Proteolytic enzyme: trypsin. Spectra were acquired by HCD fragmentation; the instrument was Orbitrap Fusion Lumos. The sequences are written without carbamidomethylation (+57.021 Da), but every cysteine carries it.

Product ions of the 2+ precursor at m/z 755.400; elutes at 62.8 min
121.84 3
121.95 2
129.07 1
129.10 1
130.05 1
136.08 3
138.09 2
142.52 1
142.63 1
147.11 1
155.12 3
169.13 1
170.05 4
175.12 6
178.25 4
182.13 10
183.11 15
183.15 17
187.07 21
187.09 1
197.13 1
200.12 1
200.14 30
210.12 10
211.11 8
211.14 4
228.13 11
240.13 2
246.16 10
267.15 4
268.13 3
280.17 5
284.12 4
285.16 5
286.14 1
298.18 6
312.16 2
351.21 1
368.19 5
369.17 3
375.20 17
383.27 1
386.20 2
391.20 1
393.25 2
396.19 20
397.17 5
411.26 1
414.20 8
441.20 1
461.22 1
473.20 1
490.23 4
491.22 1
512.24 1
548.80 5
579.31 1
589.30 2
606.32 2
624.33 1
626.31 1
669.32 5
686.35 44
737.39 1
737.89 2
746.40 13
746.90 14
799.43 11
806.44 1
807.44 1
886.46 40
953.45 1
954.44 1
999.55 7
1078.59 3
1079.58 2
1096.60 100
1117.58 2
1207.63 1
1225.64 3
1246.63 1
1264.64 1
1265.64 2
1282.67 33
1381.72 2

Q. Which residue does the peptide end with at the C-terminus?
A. Arginine, i.e. R.

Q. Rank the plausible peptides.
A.
- QVGEPISLPVDEAR [0.99]

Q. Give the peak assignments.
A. 1096.60: y10, 686.35: y6, 886.46: y8, 1282.67: y12, 200.14: a2, 187.07: GE internal, 396.19: b4-H2O, 183.15: PI-CO internal, 375.20: y3, 746.90: precursor-H2O^2 M+1, 746.40: precursor-H2O^2, 228.13: b2, 799.43: y7, 246.16: y2, 210.12: b2-H2O, 414.20: b4, 211.11: b2-NH3, 999.55: y9, 175.12: y1, 298.18: PIS internal, 548.80: y10^2, 280.17: PIS-H2O internal, 285.16: b3, 397.17: b4-NH3, 669.32: y6-NH3, 267.15: b3-H2O, 211.14: PI internal, 490.23: y4, 284.12: GEP internal, 1225.64: y11, 1078.59: y10-H2O, 268.13: b3-NH3, 1079.58: y10-NH3, 312.16: PVD internal, 589.30: y5, 1381.72: y13, 1117.58: b11-H2O, 1265.64: y12-NH3, 386.20: a4, 606.32: b6-H2O, 411.26: PISL internal, 197.13: PV internal, 169.13: PV-CO internal, 512.24: PVDEA internal, 441.20: PVDE internal, 806.44: b8-H2O, 1264.64: b12, 473.20: y4-NH3, 1207.63: y11-H2O, 1246.63: b12-H2O, 286.14: VGE internal

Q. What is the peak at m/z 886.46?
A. m/z 886.46 represents y8, namely the last 8 residues (SLPVDEAR), charge 1+.

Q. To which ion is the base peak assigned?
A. The signal at m/z 1096.60 corresponds to y10, namely the last 10 residues (PISLPVDEAR), charge 1+.

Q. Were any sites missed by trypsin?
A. The peptide contains none.

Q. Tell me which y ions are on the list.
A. y1, y2, y3, y4, y5, y6, y7, y8, y9, y10, y11, y12 and y13.